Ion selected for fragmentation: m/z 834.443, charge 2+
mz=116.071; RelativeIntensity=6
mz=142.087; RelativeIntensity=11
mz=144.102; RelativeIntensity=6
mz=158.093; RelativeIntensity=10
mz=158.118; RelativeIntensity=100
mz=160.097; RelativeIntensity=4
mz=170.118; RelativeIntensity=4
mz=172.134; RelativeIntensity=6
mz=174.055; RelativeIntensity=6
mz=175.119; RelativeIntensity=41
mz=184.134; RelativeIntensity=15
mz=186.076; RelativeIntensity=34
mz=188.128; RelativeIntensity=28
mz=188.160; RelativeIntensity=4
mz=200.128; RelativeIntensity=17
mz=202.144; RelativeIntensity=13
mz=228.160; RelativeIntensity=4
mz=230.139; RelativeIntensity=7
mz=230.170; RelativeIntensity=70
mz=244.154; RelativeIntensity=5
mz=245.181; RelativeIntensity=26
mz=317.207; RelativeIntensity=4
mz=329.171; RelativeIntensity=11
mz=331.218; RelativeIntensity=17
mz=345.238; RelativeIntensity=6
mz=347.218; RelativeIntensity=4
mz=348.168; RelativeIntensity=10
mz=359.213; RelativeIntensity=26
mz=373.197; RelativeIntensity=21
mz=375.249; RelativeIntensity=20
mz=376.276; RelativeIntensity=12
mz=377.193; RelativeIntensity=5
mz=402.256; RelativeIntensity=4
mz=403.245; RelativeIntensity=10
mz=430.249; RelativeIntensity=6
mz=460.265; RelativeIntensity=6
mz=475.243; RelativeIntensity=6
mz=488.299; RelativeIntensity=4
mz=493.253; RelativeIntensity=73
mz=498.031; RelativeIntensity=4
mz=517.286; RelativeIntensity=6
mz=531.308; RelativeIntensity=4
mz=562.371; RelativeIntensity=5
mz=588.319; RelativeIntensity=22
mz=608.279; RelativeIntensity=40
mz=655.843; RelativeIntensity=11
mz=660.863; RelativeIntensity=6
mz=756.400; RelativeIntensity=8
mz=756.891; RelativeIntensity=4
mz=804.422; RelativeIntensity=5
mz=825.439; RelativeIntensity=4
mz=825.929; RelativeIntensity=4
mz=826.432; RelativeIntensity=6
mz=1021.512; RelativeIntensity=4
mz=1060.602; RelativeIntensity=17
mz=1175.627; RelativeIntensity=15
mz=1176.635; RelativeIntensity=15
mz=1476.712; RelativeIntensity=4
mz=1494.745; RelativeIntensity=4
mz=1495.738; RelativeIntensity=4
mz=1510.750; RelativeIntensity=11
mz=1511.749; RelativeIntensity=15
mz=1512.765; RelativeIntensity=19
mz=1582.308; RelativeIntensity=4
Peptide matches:
#1 (tmt)-EASAK(tmt)DDQW(kyn)R (prob. 0.90)
Chemical formula: C65[13C]8H116N18[15N]2O24
Explained intensity: 43%
Cleavages seen: 7 of 9
Protein match: Myomesin-1 (Myom1, Q62234)
Residues: 1061-1070
Precursor neutral mass: 1666.871 Da
Explained peaks:
175.12 → y1+
493.25 → y3+
608.28 → y4+
359.21 → b1+
430.25 → b2+
517.29 → b3+
588.32 → b4+
1060.60 → b6+
1175.63 → b7+
158.09 → y1-NH3+
348.17 → y2-NH3+
475.24 → y3-H2O+
331.22 → a1+
402.26 → a2+
825.44 → p-H2O++
825.93 → p-NH3++
230.17 → cleaved tag
826.43 → p-NH3++ 13C
1176.64 → b7+ 13C

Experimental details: Sample organism: Mus musculus. The sample: strain: C57BL/6 background; material: tibialis anterior muscle; health: mixed: healthy and Duchenne muscular dystrophy models; time: 16 weeks of age; multiplexed genotypes: wild type, mdx, mdx52 (3 mice each); fraction: IEF fraction 47. Digested with trypsin. Instrument: Q Exactive, HCD.